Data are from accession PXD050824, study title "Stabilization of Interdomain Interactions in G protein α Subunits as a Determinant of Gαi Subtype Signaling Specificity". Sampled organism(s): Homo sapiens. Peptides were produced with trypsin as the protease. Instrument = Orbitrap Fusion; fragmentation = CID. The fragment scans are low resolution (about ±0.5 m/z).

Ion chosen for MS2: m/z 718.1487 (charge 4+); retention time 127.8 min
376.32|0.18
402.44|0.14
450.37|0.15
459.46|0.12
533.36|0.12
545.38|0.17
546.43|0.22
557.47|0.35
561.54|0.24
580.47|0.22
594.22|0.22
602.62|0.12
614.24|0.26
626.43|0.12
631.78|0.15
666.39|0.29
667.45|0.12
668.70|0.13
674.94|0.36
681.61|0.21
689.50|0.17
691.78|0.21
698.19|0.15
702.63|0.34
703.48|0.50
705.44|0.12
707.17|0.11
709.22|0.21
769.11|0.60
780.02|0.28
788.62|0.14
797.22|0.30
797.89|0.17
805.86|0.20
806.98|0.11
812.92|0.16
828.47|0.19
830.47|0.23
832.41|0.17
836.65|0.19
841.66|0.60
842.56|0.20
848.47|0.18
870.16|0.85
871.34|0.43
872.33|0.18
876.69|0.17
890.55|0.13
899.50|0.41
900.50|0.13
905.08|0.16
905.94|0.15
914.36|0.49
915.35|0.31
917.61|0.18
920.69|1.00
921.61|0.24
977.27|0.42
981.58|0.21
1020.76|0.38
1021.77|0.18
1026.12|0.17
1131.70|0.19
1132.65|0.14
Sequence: (tmt)-TLLC(cam)LSLTGPHK(tmt)LEEGEVAMGR - confident, 99%
Mods: a TMT 6/10/11-plex tag on the N-terminus, carbamidomethylation on C4 and a TMT 6/10/11-plex tag on K12
Backbone bonds with an ion: 9 of 21
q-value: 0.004
Observed mass: 2868.566 Da
What each peak is:
| m/z | ion |
|---|---|
| 533.36 | y5 |
| 848.47 | y8 |
| 841.66 | y13++ |
| 870.16 | y14++ |
| 920.69 | y15++ |
| 1020.76 | y17++ |
| 557.47 | b3 |
| 830.47 | b5 |
| 917.61 | b6 |
| 1131.70 | b8 |
| 890.55 | b12++ |
| 899.50 | b21+++ or b6-H2O |
| 977.27 | y9 or y16++ |
| 1132.65 | b8 13C |